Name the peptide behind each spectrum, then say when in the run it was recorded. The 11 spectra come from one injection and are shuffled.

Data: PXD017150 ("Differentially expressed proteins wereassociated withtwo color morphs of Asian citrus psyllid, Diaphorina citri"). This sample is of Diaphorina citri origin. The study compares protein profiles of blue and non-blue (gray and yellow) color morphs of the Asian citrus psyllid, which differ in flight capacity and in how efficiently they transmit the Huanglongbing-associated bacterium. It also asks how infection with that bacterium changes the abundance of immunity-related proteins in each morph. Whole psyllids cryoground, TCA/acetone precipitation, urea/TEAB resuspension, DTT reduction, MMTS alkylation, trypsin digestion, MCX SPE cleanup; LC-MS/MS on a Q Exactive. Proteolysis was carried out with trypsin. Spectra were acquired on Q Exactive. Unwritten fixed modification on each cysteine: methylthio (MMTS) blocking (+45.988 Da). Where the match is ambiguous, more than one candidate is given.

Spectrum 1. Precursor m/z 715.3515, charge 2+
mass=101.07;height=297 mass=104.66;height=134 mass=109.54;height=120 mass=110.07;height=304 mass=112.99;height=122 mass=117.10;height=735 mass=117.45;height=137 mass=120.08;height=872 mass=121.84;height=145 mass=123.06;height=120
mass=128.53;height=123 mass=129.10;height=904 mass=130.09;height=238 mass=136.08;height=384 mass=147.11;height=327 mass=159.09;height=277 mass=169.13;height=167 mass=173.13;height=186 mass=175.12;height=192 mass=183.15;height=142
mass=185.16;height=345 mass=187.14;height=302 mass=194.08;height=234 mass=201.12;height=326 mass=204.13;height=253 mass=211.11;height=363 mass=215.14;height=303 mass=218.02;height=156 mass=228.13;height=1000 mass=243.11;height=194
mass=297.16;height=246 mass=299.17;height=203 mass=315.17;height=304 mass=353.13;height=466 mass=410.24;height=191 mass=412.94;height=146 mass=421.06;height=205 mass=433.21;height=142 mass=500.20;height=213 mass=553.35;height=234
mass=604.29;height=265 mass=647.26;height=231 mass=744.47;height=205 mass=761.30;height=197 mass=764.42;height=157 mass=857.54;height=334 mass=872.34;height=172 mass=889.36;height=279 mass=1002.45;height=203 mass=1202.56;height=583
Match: VQSLLQNFFCGK
How sure: 99%
Assignments: b2 at 228.13 | y1-H2O at 129.10 | F immonium at 120.08 | y10 at 1202.56 | y3 at 353.13 | b2-NH3 at 211.11 | y1 at 147.11 | int SL at 201.12 | b3 at 315.17 | Q immonium at 101.07 | y7 at 889.36 | y2 at 204.13 | b3-H2O at 297.16 | y1-NH3 at 130.09 | y5 at 647.26 | y4 at 500.20 | y8 at 1002.45 | y6 at 761.30 | int QN at 243.11 | b4-H2O at 410.24 | int SL-CO at 173.13 | y7-NH3 at 872.34
Retention time: 72.6 min

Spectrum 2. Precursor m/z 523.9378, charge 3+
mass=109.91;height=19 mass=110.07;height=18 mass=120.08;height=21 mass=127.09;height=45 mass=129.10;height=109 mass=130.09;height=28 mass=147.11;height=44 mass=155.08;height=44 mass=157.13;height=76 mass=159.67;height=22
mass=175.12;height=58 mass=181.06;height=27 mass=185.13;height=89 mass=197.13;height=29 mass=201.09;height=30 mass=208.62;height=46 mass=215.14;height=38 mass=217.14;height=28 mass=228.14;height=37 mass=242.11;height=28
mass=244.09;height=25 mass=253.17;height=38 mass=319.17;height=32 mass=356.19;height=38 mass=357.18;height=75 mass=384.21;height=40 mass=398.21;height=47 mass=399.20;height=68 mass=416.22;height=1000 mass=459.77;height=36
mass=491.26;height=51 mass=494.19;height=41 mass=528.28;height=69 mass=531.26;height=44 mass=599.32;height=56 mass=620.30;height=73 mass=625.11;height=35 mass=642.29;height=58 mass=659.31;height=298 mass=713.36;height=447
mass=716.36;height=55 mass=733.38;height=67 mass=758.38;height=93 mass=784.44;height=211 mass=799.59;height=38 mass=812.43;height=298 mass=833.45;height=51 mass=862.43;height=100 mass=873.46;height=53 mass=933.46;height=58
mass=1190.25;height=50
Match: LREEANVVQDPGSR
How sure: 99%
Assignments: y4 at 416.22 | b6 at 713.36 | y6 at 659.31 | b7 at 812.43 | a7 at 784.44 | y7 at 758.38 | b6²⁺ at 357.18 | b4 at 528.28 | y4-NH3 at 399.20 | y1 at 175.12 | y6-NH3 at 642.29 | b5 at 599.32 | y4-H2O at 398.21 | y4²⁺ at 208.62 | b2-NH3²⁺ at 127.09 | y5 at 531.26 | int PG at 155.08 | b2-NH3 at 253.17 | int VQ at 228.14 | y3 at 319.17 | int EA at 201.09 | int PGS at 242.11 | int QD at 244.09
Retention time: 17.8 min

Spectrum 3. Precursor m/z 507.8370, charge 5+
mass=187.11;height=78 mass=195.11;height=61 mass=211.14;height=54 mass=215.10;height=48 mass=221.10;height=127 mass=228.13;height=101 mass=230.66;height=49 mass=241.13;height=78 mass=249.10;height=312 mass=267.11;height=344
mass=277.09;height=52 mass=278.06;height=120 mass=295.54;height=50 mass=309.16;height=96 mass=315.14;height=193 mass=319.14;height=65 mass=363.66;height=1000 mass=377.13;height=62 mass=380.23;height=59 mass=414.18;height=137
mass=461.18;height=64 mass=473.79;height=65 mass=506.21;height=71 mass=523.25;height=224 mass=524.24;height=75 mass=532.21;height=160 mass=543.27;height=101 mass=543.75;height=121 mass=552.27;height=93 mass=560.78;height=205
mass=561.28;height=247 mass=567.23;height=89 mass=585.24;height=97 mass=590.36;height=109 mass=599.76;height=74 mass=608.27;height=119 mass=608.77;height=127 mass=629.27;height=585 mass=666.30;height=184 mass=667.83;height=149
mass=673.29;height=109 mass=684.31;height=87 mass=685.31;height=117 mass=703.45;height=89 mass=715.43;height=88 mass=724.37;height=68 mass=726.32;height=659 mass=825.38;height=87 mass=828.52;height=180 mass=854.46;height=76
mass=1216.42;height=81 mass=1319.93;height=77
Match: EHFGNVKPPNVDCAGVVPPAHCR
How sure: 99%
Assignments: y6²⁺ at 363.66 | y6 at 726.32 | y5 at 629.27 | b2 at 267.11 | b2-H2O at 249.10 | b10²⁺+i at 561.28 | int PPNVD at 523.25 | b10²⁺ at 560.78 | y5²⁺ at 315.14 | b6-H2O at 666.30 | y4 at 532.21 | b12²⁺ at 667.83 | b3 at 414.18 | int CAG at 278.06 | int AGV at 228.13 | b5 at 585.24 | int PPN at 309.16 | b10-NH3²⁺ at 552.27 | b5-H2O at 567.23 | b6 at 684.31 | y7 at 825.38 | int VD-CO at 187.11 | int FGN at 319.14 | y3 at 461.18 | int CAGV at 377.13 | int PP at 195.11 | int VD at 215.10
Retention time: 55.5 min

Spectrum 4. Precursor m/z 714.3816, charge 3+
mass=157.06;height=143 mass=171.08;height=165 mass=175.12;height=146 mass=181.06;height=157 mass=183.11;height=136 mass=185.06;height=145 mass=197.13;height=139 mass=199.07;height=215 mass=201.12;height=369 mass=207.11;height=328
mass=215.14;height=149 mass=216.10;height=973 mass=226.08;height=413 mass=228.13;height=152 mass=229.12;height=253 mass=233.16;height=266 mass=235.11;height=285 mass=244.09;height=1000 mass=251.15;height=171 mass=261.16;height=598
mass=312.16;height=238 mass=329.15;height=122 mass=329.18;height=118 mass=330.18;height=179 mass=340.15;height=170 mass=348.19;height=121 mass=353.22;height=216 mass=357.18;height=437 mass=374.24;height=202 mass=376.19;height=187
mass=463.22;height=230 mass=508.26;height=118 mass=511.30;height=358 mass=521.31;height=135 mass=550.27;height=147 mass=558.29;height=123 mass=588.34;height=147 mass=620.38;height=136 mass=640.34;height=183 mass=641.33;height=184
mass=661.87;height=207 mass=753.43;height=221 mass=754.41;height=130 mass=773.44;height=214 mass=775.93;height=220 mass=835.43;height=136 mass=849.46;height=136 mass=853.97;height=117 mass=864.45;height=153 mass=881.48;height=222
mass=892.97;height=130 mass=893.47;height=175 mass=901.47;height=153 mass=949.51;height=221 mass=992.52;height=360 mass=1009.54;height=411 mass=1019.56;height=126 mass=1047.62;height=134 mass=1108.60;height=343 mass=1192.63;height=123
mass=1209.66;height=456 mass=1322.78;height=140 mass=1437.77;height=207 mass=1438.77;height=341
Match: NELSFLDLTVQQLEHLNK
How sure: 99%
Assignments: b2 at 244.09 | a2 at 216.10 | y2 at 261.16 | y10 at 1209.66 | b3 at 357.18 | b2-H2O at 226.08 | y8 at 1009.54 | int LS at 201.12 | y8-NH3 at 992.52 | y4 at 511.30 | y9 at 1108.60 | y12+i at 1438.77 | int SF-CO at 207.11 | int SF at 235.11 | int LD at 229.12 | int SFLD at 463.22 | y7 at 881.48 | y16²⁺ at 949.51 | y6 at 753.43 | y13²⁺ at 775.93 | y12 at 1437.77 | y11²⁺ at 661.87 | y3 at 374.24 | int FLD at 376.19 | y5 at 640.34 | int LSF-H2O at 330.18 | y15²⁺+i at 893.47 | int HL at 251.15 | b3-NH3 at 340.15 | y7-NH3 at 864.45 | int VQ at 228.13 | int LT at 215.14 | int LT-H2O at 197.13 | int LS-H2O at 183.11 | y14²⁺ at 849.46 | y15²⁺ at 892.97 | y10-NH3 at 1192.63 | int LSF at 348.19 | a3 at 329.18
Retention time: 80.4 min

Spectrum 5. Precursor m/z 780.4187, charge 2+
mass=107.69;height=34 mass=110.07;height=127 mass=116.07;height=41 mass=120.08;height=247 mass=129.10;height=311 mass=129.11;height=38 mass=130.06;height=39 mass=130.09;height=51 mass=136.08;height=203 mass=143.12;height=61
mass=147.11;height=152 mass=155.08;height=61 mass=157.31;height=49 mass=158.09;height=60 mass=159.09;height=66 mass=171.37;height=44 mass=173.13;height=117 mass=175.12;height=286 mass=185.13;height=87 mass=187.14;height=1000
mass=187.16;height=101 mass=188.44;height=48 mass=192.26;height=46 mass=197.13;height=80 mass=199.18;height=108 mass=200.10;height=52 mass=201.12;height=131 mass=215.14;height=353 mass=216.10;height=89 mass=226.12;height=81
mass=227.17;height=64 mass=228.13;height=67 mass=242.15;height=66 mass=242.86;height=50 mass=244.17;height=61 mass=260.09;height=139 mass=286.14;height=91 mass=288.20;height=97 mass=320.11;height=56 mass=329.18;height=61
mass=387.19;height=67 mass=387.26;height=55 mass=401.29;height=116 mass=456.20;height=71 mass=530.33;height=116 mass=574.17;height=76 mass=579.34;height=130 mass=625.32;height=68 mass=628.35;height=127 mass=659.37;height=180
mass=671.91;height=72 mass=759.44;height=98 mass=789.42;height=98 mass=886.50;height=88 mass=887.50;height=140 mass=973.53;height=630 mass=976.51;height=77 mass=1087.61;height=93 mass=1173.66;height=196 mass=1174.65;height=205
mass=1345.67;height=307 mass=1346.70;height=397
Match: TLGDSISQVEELIR
How sure: 99%
Assignments: a2 at 187.14 | y8 at 973.53 | b2 at 215.14 | y12 at 1345.67 | y1 at 175.12 | y10+i at 1174.65 | y10 at 1173.66 | y5 at 659.37 | int GDS at 260.09 | int SI at 201.12 | int SI-CO at 173.13 | y4 at 530.33 | y3 at 401.29 | int LI-CO at 199.18 | y2 at 288.20 | int LGD at 286.14 | int SQ at 216.10 | y7 at 886.50 | b2-H2O at 197.13 | b5-H2O at 456.20 | int QV at 228.13 | b4 at 387.19 | int LI at 227.17 | int ISQ at 329.18 | a3 at 244.17 | y1-NH3 at 158.09
Retention time: 69.8 min

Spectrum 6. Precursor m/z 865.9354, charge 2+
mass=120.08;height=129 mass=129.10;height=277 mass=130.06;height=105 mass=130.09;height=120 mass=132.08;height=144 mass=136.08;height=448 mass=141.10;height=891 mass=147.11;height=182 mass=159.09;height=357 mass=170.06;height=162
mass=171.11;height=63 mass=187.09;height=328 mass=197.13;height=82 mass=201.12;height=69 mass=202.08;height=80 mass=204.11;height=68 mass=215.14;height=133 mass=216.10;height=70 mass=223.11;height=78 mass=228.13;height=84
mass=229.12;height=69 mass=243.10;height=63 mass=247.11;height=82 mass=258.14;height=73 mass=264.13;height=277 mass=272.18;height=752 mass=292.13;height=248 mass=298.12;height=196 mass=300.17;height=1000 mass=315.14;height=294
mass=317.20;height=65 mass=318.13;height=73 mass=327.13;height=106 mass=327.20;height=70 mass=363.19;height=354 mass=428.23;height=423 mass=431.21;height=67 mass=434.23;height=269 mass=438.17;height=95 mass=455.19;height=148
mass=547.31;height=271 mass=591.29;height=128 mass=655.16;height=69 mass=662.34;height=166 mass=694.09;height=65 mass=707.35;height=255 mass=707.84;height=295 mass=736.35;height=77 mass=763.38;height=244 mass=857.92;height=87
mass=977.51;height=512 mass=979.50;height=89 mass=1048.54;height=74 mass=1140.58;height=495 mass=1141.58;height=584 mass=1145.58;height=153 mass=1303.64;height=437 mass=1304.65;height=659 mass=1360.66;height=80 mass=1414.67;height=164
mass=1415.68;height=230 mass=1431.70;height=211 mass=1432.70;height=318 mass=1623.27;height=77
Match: LWQYYLTTDLASEK
How sure: 99%
Assignments: b2 at 300.17 | a2 at 272.18 | y11+i at 1304.65 | y10+i at 1141.58 | y9 at 977.51 | y10 at 1140.58 | Y immonium at 136.08 | y11 at 1303.64 | b3 at 428.23 | W immonium at 159.09 | y3 at 363.19 | y12+i at 1432.70 | y12-NH3²⁺ at 707.84 | int WQ at 315.14 | y1-H2O at 129.10 | int QY-CO at 264.13 | y5 at 547.31 | y4 at 434.23 | y12-H2O²⁺ at 707.35 | int QY at 292.13 | y7 at 763.38 | y12-NH3+i at 1415.68 | y12 at 1431.70 | y1 at 147.11 | y6 at 662.34 | y12-NH3 at 1414.67 | int QYY at 455.19 | int LT at 215.14 | b4 at 591.29 | y1-NH3 at 130.09 | int YY at 327.13 | int LT-H2O at 197.13 | b5-H2O at 736.35 | y2-H2O at 258.14 | int DL at 229.12 | int DL-CO at 201.12 | int LTTD at 431.21
Retention time: 60.4 min

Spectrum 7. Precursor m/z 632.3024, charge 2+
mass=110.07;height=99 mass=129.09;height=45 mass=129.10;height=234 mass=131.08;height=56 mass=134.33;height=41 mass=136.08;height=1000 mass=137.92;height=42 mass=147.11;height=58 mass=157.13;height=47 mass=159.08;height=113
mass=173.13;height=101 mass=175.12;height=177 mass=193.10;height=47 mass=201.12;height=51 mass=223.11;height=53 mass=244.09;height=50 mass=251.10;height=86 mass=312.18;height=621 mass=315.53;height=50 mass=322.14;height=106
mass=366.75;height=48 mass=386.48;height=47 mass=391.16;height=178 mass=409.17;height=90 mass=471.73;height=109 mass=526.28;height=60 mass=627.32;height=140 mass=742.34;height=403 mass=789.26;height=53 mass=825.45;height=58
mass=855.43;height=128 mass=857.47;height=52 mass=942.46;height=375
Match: TGYSIDTVDHR
How sure: 99%
Assignments: Y immonium at 136.08 | y2 at 312.18 | y6 at 742.34 | y8 at 942.46 | b4-H2O at 391.16 | y1 at 175.12 | y5 at 627.32 | y7 at 855.43 | b2 at 159.08 | y8²⁺ at 471.73 | b3 at 322.14 | int SI-CO at 173.13 | H immonium at 110.07 | b4 at 409.17 | int YS at 251.10 | y4 at 526.28 | a2 at 131.08 | int YS-CO at 223.11 | int SI at 201.12
Retention time: 22.0 min

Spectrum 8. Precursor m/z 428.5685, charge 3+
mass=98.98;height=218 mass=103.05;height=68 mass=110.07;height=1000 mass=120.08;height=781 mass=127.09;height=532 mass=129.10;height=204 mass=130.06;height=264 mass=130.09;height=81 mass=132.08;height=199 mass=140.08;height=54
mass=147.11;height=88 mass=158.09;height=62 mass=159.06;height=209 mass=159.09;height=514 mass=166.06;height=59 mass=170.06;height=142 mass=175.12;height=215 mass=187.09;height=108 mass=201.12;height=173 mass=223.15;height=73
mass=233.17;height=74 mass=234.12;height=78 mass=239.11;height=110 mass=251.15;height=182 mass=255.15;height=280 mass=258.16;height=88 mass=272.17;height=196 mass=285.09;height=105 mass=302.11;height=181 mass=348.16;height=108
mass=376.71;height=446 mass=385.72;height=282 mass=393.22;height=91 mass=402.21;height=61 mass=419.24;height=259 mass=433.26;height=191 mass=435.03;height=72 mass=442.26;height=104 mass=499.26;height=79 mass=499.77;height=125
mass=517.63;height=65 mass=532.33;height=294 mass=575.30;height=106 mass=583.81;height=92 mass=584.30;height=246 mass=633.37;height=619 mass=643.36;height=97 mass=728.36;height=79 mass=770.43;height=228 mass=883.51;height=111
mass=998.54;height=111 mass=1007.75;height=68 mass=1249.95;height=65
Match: VWDLHTLFPR
How sure: 98%
Assignments: H immonium at 110.07 | F immonium at 120.08 | y5 at 633.37 | W immonium at 159.09 | y6-H2O²⁺ at 376.71 | y4 at 532.33 | y6²⁺ at 385.72 | y2-NH3 at 255.15 | y3 at 419.24 | y9-NH3²⁺ at 584.30 | y6 at 770.43 | y1 at 175.12 | y2 at 272.17 | y7-H2O²⁺ at 433.26 | int LH at 251.15 | int WD at 302.11 | y8²⁺ at 499.77 | y8 at 998.54 | y7 at 883.51 | int HT at 239.11 | y7²⁺ at 442.26 | y9-H2O²⁺ at 583.81 | a2 at 258.16 | int LH-CO at 223.15 | y1-NH3 at 158.09 | y3-NH3 at 402.21
Retention time: 62.5 min

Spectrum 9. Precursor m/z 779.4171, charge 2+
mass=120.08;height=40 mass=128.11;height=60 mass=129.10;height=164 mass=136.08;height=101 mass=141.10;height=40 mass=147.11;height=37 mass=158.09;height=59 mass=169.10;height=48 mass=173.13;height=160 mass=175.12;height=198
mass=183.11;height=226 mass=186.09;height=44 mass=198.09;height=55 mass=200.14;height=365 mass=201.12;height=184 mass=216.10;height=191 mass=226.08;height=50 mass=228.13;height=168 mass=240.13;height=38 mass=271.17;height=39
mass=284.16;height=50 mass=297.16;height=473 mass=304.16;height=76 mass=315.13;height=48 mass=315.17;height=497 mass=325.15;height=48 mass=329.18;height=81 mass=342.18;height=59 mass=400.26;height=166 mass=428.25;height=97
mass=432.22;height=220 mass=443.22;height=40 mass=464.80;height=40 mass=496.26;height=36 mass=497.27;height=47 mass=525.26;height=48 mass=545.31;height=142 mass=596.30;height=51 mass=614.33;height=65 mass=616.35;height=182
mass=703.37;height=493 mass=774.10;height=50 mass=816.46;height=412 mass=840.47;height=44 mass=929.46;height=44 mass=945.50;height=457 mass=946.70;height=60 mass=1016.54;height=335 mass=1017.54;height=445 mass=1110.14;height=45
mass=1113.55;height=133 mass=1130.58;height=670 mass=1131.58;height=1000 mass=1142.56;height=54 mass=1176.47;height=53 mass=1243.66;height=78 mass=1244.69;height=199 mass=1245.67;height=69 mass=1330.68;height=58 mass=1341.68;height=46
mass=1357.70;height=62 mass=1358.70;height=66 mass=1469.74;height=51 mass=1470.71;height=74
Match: VTNINAELSAIQER
How sure: 99%
Assignments: y10 at 1130.58 | b3 at 315.17 | y6 at 703.37 | b3-H2O at 297.16 | y8 at 945.50 | y7 at 816.46 | int NI-CO at 200.14 | y9 at 1016.54 | b2-H2O at 183.11 | y3 at 432.22 | y1 at 175.12 | int TN at 216.10 | b2 at 201.12 | y5 at 616.35 | int NI at 228.13 | a4 at 400.26 | a2 at 173.13 | y4 at 545.31 | y10-NH3 at 1113.55 | b4 at 428.25 | int TNI at 329.18 | y11 at 1243.66 | y2 at 304.16 | y12+i at 1358.70 | y12 at 1357.70 | y1-NH3 at 158.09 | int NIN at 342.18 | int TN-H2O at 198.09 | b6-NH3 at 596.30 | b5-NH3 at 525.26 | int NAE at 315.13 | int NA at 186.09 | int TNIN at 443.22
Retention time: 44.8 min

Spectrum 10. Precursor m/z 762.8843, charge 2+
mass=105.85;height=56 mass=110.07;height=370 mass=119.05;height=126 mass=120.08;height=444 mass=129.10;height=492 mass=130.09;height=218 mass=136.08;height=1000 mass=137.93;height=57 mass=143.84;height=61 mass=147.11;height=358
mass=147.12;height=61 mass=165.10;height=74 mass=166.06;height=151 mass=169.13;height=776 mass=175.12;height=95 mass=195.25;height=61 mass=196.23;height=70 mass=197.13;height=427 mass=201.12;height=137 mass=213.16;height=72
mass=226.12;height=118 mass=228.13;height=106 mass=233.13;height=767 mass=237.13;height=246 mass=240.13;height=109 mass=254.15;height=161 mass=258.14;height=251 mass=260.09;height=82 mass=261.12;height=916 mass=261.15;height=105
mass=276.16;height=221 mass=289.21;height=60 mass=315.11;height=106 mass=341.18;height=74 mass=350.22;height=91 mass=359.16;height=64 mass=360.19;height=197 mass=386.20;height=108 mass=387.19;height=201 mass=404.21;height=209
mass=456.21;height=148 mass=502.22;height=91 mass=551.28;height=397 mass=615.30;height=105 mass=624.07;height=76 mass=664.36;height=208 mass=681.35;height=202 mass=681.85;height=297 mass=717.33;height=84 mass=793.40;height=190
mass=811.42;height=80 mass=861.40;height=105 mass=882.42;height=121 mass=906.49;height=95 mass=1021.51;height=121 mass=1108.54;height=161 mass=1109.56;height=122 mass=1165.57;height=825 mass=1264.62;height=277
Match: YPVGSDIELFQEK
How sure: 99%
Assignments: Y immonium at 136.08 | b2 at 261.12 | y10 at 1165.57 | int PV-CO at 169.13 | a2 at 233.13 | y1-H2O at 129.10 | F immonium at 120.08 | int PV at 197.13 | y4 at 551.28 | y1 at 147.11 | y12²⁺+i at 681.85 | y11 at 1264.62 | y2-H2O at 258.14 | y2 at 276.16 | y1-NH3 at 130.09 | y3 at 404.21 | y5 at 664.36 | y12²⁺ at 681.35 | y3-NH3 at 387.19 | b3 at 360.19 | y6 at 793.40 | int PVG at 254.15 | y9 at 1108.54 | int PVGSD at 456.21 | y8 at 1021.51 | y3-H2O at 386.20 | b8 at 861.40 | y7 at 906.49 | int GSD at 260.09 | int PVGS at 341.18
Retention time: 51.6 min

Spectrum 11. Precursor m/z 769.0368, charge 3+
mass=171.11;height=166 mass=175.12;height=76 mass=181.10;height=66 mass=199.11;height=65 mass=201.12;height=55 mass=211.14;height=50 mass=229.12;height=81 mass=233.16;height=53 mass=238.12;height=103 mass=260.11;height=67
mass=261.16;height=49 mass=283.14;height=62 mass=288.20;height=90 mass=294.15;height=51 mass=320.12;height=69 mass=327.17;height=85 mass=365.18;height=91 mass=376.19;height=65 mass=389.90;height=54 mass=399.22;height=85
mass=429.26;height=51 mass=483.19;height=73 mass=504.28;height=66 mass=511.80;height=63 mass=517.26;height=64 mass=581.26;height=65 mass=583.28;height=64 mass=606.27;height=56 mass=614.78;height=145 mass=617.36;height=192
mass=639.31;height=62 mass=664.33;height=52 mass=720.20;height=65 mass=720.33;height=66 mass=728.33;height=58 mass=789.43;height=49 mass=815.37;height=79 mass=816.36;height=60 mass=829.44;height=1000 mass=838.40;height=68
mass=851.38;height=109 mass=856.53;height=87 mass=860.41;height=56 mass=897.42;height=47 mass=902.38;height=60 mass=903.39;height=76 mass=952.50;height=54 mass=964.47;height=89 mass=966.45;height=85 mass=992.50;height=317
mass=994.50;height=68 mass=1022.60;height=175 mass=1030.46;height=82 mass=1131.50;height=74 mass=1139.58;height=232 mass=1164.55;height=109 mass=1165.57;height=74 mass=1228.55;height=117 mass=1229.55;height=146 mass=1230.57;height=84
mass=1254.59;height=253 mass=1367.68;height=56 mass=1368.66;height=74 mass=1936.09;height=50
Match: LAMQEFMILPTGASSFSEAM(+15.99)K
How sure: 99%
Assignments: y12+i at 1229.55 | y12²⁺ at 614.78 | y12 at 1228.55 | b7 at 851.38 | y12-CH4SO at 1164.55 | y3 at 365.18 | b8 at 964.47 | y10-CH4SO at 966.45 | y10 at 1030.46 | y7 at 815.37 | y11 at 1131.50 | y8-CH4SO at 838.40 | b6 at 720.33 | y5 at 581.26 | y5-CH4SO at 517.26 | y8 at 902.38 | y6 at 728.33 | y12-NH3²⁺ at 606.27 | y6-CH4SO at 664.33 | y2 at 294.15
Retention time: 71.5 min